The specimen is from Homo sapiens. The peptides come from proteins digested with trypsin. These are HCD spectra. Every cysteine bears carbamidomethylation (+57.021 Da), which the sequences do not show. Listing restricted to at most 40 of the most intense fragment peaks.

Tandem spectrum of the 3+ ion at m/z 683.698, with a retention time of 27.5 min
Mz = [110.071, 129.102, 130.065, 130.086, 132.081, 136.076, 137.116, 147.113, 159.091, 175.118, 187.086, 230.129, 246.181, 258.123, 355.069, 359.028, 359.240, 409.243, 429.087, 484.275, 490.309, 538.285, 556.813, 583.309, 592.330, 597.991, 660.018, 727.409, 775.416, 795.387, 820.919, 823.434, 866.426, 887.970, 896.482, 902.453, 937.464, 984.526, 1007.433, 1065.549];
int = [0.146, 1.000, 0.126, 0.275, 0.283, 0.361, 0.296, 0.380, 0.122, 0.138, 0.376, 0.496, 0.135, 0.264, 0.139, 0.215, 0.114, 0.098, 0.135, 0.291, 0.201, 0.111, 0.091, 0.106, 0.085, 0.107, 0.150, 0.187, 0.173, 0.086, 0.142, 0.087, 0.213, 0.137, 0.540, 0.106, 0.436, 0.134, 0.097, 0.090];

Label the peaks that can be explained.
129.102 y1-H2O; 896.482 y16++; 230.129 a2; 937.464 y8; 147.113 y1; 136.076 immonium Y; 130.086 y1-NH3; 258.123 b2; 866.426 y7; 775.416 y13++; 660.018 y17+++; 820.919 b15++; 887.970 y16-NH3++; 246.181 y2; 984.526 b9; 159.091 immonium W; 538.285 y4; 597.991 y16+++; 902.453 b16++; 409.243 y3; 556.813 b10++; 1065.549 y9; 795.387 y6; 592.330 b11++

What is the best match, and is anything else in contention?
1. AWGGKKENLKAAQEEYVK, almost certain, 99%